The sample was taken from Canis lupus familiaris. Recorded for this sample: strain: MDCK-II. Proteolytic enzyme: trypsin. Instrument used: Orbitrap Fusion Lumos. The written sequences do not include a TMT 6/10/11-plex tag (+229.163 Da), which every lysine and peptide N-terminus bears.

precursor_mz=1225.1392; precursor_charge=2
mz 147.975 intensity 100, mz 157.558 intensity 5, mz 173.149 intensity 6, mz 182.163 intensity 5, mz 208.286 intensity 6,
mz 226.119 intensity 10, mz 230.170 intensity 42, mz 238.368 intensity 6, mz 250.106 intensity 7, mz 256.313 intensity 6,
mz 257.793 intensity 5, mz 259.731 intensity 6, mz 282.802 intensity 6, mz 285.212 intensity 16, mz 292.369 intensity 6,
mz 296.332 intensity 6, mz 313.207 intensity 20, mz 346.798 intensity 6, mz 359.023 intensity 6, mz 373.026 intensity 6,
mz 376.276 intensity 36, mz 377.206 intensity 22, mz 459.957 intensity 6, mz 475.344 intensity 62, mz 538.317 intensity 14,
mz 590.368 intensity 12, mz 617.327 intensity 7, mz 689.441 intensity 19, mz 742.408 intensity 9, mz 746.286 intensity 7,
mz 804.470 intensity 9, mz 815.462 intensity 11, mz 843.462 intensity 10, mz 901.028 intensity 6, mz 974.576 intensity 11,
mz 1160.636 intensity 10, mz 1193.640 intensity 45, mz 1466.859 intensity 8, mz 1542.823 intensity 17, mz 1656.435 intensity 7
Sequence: M(ox)PQFGTPGVEGEGLDVDVK
Reliability: 0.99
PTMs: oxidation on M1
Monoisotopic mass: 2448.2612 Da
Error: +1.1 ppm
Matched intensity: 45%
Cleavages seen: 9 of 18
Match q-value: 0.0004
Precursor neutral mass: 2448.264 Da
Stretches of unproven order: P2-T6, P7-E10, G11-E12, G13-L14
What each peak is:
ion	m/z
intact tag	230.17
y1	376.28
b1	377.21
y2	475.34
b3-CH4SO	538.32
y3	590.37
y4	689.44
b5-CH4SO	742.41
y5	804.47
b6-CH4SO	843.46
y7	974.58
y9	1160.64
y13	1542.82